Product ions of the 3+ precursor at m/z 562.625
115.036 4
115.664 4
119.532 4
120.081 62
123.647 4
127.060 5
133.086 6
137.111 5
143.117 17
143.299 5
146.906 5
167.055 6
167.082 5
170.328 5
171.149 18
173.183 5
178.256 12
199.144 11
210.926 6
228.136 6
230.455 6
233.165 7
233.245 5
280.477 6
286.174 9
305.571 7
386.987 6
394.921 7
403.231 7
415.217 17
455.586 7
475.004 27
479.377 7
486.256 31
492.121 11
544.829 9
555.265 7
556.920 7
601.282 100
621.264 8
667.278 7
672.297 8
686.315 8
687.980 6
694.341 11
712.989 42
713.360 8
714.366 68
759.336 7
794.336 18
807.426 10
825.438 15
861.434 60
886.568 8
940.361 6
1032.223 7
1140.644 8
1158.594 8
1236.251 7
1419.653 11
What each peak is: 120.081: immonium F, 171.149: a(2), 199.144: b(2), 286.174: y(2), 415.217: y(3), 486.256: y(4), 601.282: y(5), 694.341: b(7)-H2O, 714.366: y(6), 807.426: b(8)-H2O, 825.438: b(8), 861.434: y(7), 1158.594: y(10)
Peptide call: VVEEAPSIFLDAETR(+10) 99%
Modified residues: a heavy SILAC label on R15
Theoretical neutral mass: 1684.8547 Da
Explained intensity: 52%
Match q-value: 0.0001
Source protein: Propionyl-CoA carboxylase alpha chain, mitochondrial (PCCA, P05165)
Taxon: Homo sapiens
Observed mass: 1684.853 Da
Order not fixed by the main ion series: E3-A5, P6-I8, T14-R15

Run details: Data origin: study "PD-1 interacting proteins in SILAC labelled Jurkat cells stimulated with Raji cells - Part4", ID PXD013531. Source species: Homo sapiens. The sample: strain: Jurkat T cells with heavy-labelled Raji B cells; material: PD-1-OST affinity-purified complexes from cell lysate; extract: Strep-Tactin affinity purification. The proteins underwent trypsin digestion. Instrument | Orbitrap Fusion Lumos. Where isotope peaks gave a fragment's charge, it was converted to its singly charged m/z.